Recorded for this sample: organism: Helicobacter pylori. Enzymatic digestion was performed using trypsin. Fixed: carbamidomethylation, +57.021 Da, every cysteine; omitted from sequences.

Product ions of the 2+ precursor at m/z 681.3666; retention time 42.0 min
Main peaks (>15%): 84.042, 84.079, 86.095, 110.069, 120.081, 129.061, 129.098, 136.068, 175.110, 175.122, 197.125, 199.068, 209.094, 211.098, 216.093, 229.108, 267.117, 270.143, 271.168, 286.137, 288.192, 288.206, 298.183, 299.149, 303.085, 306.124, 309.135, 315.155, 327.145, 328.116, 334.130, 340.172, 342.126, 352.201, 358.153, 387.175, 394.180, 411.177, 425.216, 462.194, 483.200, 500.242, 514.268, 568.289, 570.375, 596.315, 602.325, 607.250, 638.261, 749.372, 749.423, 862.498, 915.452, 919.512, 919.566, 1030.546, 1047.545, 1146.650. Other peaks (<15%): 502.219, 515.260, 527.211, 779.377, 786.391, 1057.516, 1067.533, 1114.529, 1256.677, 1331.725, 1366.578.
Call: TNVQGLFAAGDIR (0.99)
Formula: C59H96N18O19; Monoisotopic mass: 1360.7099 Da; Bond coverage: 8 of 12; Protein match: Thioredoxin reductase (trxB, P56431); Position in protein: 271-283
Fragment annotation:
m/z 288.206: y2
m/z 216.093: b2
m/z 919.512: y9
m/z 86.095: L/I immonium
m/z 120.081: F immonium
m/z 84.042: Q-NH3 immonium
m/z 199.068: b2-NH3
m/z 271.168: y2-NH3
m/z 315.155: b3
m/z 175.122: y1
m/z 425.216: b4-H2O
m/z 514.268: y5-NH3
m/z 602.325: y6
m/z 862.498: y8
m/z 500.242: b5
m/z 749.372: y7
m/z 1146.650: y11
m/z 286.137: int GDI
m/z 1047.545: y10
m/z 1030.546: y10-NH3
m/z 596.315: b6-NH3
m/z 1057.516: b11-NH3
m/z 515.260: y10-H2O 2+